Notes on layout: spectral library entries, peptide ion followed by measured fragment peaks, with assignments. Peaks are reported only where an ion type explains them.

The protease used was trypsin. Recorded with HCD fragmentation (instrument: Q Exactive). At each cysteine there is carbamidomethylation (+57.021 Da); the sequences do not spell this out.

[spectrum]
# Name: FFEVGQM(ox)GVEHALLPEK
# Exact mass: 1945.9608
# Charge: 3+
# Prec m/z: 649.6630
|| mass || rel. int. || label ||
|| 147.1129 || 142 || y1 ||
|| 186.0872 || 79 || int(GQ) ||
|| 199.1078 || 75 || int(PE-CO) ||
|| 227.1027 || 170 || int(PE) ||
|| 249.1234 || 88 || int(FE-CO) ||
|| 258.1449 || 69 || y2-H2O ||
|| 267.1492 || 999 || a2 ||
|| 276.1554 || 82 || y2 ||
|| 277.1183 || 176 || int(FE) ||
|| 285.1556 || 65 || int(VGQ) ||
|| 295.1442 || 394 || b2 ||
|| 355.1974 || 66 || y3-H2O ||
|| 373.2082 || 869 || y3 ||
|| 396.1890 || 42 || a3 ||
|| 424.1869 || 160 || b3 ||
|| 486.2927 || 133 || y4 ||
|| 620.3212 || 68 || y11++ ||
|| 670.4135 || 49 || y6 ||
|| 680.8647 || 91 || y13-CH4SO++ ||
|| 712.8638 || 132 || y13++ ||
|| 730.3995 || 42 || y14-CH4SO++ ||
|| 762.4002 || 75 || y14++ ||
|| 807.4727 || 59 || y7 ||
|| 817.9133 || 43 || y15-H2O++ ||
|| 936.5150 || 88 || y8 ||
|| 1092.6055 || 95 || y10 ||
|| 1175.6442 || 43 || y11-CH4SO ||
P(correct): 0.99

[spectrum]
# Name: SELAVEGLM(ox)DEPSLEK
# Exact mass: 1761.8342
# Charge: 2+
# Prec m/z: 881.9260
|| mass || rel. int. || label ||
|| 129.1023 || 72 || y1-H2O ||
|| 130.0863 || 54 || y1-NH3 ||
|| 143.1179 || 96 || int(AV-CO) ||
|| 147.1127 || 91 || y1 ||
|| 157.1336 || 45 || int(LA-CO) ||
|| 171.1127 || 107 || int(AV) ||
|| 185.1284 || 161 || int(LA) ||
|| 189.0869 || 240 || a2 ||
|| 199.0712 || 47 || b2-H2O ||
|| 217.0818 || 947 || b2 ||
|| 229.1182 || 72 || int(VE) ||
|| 243.1338 || 61 || int(EL) ||
|| 258.1446 || 106 || y2-H2O ||
|| 276.1553 || 109 || y2 ||
|| 284.1966 || 85 || int(LAV) ||
|| 300.1553 || 60 || int(AVE) ||
|| 302.1714 || 47 || a3 ||
|| 312.1551 || 108 || b3-H2O ||
|| 314.1710 || 47 || int(ELA) ||
|| 330.1658 || 999 || b3 ||
|| 373.2083 || 69 || a4 ||
|| 383.1922 || 151 || b4-H2O ||
|| 389.2393 || 66 || y3 ||
|| 401.2028 || 653 || b4 ||
|| 427.2188 || 116 || int(EPSL) ||
|| 472.2772 || 83 || a5 ||
|| 476.2715 || 46 || y4 ||
|| 482.2612 || 73 || b5-H2O ||
|| 500.2718 || 115 || b5 ||
|| 555.3144 || 54 || y5-H2O ||
|| 573.3243 || 834 || y5 ||
|| 611.3046 || 42 || b6-H2O ||
|| 684.3553 || 115 || y6-H2O ||
|| 702.3664 || 197 || y6 ||
|| 817.3929 || 167 || y7 ||
|| 900.4310 || 89 || y8-CH4SO ||
|| 946.4474 || 60 || b9 ||
|| 964.4284 || 189 || y8 ||
|| 1013.5158 || 57 || y9-CH4SO ||
|| 1070.5358 || 329 || y10-CH4SO ||
|| 1077.5154 || 87 || y9 ||
|| 1134.5348 || 536 || y10 ||
|| 1199.5789 || 315 || y11-CH4SO ||
|| 1245.5670 || 130 || y11-H2O ||
|| 1263.5774 || 534 || y11 ||
|| 1298.6462 || 156 || y12-CH4SO ||
|| 1362.6471 || 251 || y12 ||
|| 1369.6858 || 70 || y13-CH4SO ||
|| 1433.6830 || 124 || y13 ||
P(correct): 0.99

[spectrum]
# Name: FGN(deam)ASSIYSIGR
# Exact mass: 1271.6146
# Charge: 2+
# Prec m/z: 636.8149
|| mass || rel. int. || label ||
|| 112.0872 || 15 || imm. R-NH3 ||
|| 120.0810 || 999 || imm. F ||
|| 136.0757 || 54 || imm. Y ||
|| 141.0658 || 55 || int(AS-H2O) ||
|| 158.0922 || 17 || y1-NH3 ||
|| 159.0764 || 258 || int(AS) ||
|| 173.0556 || 23 || int(GN(deam)) ||
|| 173.1284 || 24 || int(SI-CO) ||
|| 175.1189 || 69 || y1 ||
|| 177.1022 || 121 || a2 ||
|| 187.0713 || 55 || int(N(deam)A) ||
|| 201.1232 || 25 || int(SI) ||
|| 205.0971 || 131 || b2 ||
|| 215.1140 || 23 || y2-NH3 ||
|| 232.1403 || 102 || y2 ||
|| 244.0927 || 56 || int(GN(deam)A) ||
|| 256.0925 || 16 || int(N(deam)AS-H2O) ||
|| 274.1031 || 21 || int(N(deam)AS) ||
|| 320.1237 || 35 || b3 ||
|| 331.1248 || 14 || int(GN(deam)AS) ||
|| 345.2242 || 39 || y3 ||
|| 363.1659 || 72 || a4 ||
|| 391.1610 || 40 || b4 ||
|| 432.2565 || 122 || y4 ||
|| 460.1817 || 14 || b5-H2O ||
|| 595.3196 || 274 || y5 ||
|| 708.4034 || 114 || y6 ||
|| 795.4354 || 194 || y7 ||
|| 864.4558 || 21 || y8-H2O ||
|| 882.4673 || 413 || y8 ||
|| 953.5046 || 89 || y9 ||
|| 1068.5322 || 99 || y10 ||
|| 1107.5431 || 16 || y11-H2O ||
|| 1125.5533 || 148 || y11 ||
P(correct): 0.99

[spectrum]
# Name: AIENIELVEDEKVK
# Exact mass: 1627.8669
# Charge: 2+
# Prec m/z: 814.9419
|| mass || rel. int. || label ||
|| 129.1024 || 226 || y1-H2O ||
|| 130.0864 || 78 || y1-NH3 ||
|| 147.1128 || 140 || y1 ||
|| 157.1336 || 999 || a2 ||
|| 185.1285 || 768 || b2 ||
|| 200.1394 || 140 || int(NI-CO) ||
|| 215.1391 || 73 || int(IE-CO) ||
|| 216.0978 || 61 || int(EN-CO) ||
|| 226.0822 || 164 || int(EN-H2O) ||
|| 228.1343 || 119 || int(NI) ||
|| 240.1342 || 66 || int(EK-H2O) ||
|| 243.1339 || 159 || int(IE) ||
|| 244.0928 || 369 || int(EN) ||
|| 245.0768 || 50 || int(ED) ||
|| 246.1812 || 115 || y2 ||
|| 258.1451 || 45 || int(EK) ||
|| 314.1710 || 215 || b3 ||
|| 339.1661 || 118 || int(IEN-H2O) ||
|| 357.1768 || 277 || int(IEN) ||
|| 357.2105 || 50 || int(EKV) ||
|| 374.2763 || 165 || y3 ||
|| 400.2184 || 45 || a4 ||
|| 411.1873 || 104 || b4-NH3 ||
|| 428.2141 || 434 || b4 ||
|| 470.2614 || 56 || int(IENI) ||
|| 473.1880 || 56 || int(VEDE) ||
|| 486.2201 || 70 || int(ENIE) ||
|| 503.3188 || 229 || y4 ||
|| 513.3034 || 122 || a5 ||
|| 524.2715 || 106 || b5-NH3 ||
|| 541.2984 || 190 || b5 ||
|| 618.3463 || 179 || y5 ||
|| 653.3132 || 80 || b6-NH3 ||
|| 658.3604 || 54 || y11++ ||
|| 670.3384 || 68 || b6 ||
|| 713.8751 || 46 || y12-H2O++ ||
|| 714.3722 || 57 || y12-NH3++ ||
|| 722.8804 || 104 || y12++ ||
|| 729.3773 || 63 || y6-H2O ||
|| 747.3882 || 367 || y6 ||
|| 846.4564 || 491 || y7 ||
|| 959.5411 || 527 || y8 ||
|| 1070.5731 || 143 || y9-H2O ||
|| 1088.5840 || 979 || y9 ||
|| 1201.6686 || 253 || y10 ||
|| 1315.7111 || 239 || y11 ||
|| 1427.7345 || 83 || y12-NH3 ||
|| 1444.7533 || 215 || y12 ||
P(correct): 0.99